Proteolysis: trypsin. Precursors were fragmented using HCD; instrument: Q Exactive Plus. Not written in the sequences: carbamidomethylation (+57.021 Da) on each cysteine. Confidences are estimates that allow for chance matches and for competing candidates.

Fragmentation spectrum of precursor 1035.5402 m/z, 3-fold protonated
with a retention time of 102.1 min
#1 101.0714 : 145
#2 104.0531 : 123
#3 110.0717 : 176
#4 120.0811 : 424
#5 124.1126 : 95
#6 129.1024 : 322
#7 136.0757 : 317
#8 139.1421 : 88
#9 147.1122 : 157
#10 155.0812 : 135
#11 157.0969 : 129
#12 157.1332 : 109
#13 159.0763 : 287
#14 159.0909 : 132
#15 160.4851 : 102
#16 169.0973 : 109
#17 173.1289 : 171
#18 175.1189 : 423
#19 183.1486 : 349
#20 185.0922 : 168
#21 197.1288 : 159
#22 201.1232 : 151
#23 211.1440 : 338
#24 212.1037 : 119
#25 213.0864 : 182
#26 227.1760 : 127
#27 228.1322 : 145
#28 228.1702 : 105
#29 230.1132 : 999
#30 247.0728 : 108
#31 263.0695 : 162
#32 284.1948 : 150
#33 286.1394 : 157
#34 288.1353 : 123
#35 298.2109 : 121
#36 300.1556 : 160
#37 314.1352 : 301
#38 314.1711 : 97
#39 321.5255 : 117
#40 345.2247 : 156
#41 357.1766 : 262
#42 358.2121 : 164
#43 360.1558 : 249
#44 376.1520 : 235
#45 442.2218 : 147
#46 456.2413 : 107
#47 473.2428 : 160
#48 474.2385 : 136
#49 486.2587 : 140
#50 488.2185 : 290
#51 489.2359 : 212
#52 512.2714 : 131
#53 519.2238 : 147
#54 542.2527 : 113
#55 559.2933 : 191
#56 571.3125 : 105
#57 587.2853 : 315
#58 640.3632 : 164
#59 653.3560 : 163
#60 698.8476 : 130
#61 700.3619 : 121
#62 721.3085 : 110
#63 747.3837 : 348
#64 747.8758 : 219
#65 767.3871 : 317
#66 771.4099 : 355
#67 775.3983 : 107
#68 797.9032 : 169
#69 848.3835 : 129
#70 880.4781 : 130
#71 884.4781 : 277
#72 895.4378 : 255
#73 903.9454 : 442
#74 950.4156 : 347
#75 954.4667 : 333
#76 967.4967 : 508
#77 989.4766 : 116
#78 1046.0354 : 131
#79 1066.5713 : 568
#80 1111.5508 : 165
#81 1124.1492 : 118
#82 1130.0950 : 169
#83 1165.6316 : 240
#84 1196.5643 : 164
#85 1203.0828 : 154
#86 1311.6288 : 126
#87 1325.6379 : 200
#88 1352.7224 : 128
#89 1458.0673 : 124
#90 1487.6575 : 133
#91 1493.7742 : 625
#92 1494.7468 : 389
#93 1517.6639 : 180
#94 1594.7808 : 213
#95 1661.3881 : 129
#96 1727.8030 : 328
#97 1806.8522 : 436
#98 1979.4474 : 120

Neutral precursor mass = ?
Taking the proton mass 1.00728 off the m/z and then multiplying by 3 gives 3103.599 Da.

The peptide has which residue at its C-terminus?
Residue: arginine (R).

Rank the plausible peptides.
* MGVEAVIALLEATPDTPACVVSLNGNHAVR, probability 99%

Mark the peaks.
104.0531 imm(M), 110.0717 imm(H), 175.1189 y1, 284.1948 internal AVI, 286.1394 internal GVE, 288.1353 b3, 298.2109 internal IAL, 300.1556 internal VEA, 314.1352 internal TPD, 314.1711 internal LEA, 345.2247 y3, 357.1766 internal GVEA, 488.2185 b5, 587.2853 b6, 653.3560 y6, 698.8476 y13^2+, 700.3619 b7, 747.3837 y14^2+, 767.3871 y7, 771.4099 b8, 797.9032 y15^2+, 880.4781 y8, 884.4781 b9, 895.4378 y17-NH3^2+, 903.9454 y17^2+, 954.4667 y18^2+, 967.4967 y9, 1066.5713 y10, 1165.6316 y11, 1493.7742 y14, 1594.7808 y15